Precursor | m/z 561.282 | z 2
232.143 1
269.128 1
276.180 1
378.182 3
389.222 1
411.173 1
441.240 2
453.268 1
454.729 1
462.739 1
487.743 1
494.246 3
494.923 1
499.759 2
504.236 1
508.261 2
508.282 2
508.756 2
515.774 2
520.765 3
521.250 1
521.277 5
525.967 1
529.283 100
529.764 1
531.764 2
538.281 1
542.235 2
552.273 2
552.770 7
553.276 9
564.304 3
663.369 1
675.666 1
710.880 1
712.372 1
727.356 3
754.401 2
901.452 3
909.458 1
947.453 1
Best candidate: RFM(+15.99)LYYGR (confidence 0.90)
Modified residues: oxidation on M3 | Chemical formula: C52H76N14O12S | Theoretical neutral mass: 1120.5488 Da | Explained intensity: 72% | Cleavages seen: 4 of 7 | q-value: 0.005 | Species: Bos taurus | Order not fixed by the main ion series: R1-L4
Peaks accounted for:
p-CH4SO++	529.283
p-NH3++ isotope	553.276
p-NH3++	552.770
y3-NH3+	378.182
b5+	727.356
b4+	564.304
y7-CH4SO+	901.452
p-H2O++	552.273
y2+	232.143
a2+	276.180
b7+	947.453

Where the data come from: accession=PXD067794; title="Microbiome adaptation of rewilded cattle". The sample is from Bos taurus. Sample details: material: feces; setting: rewilded free-ranging herd, forest and coastal foraging; extract: microbial cell protein, in-gel tryptic digest. The enzyme used for digestion was trypsin. These spectra were measured on timsTOF Pro.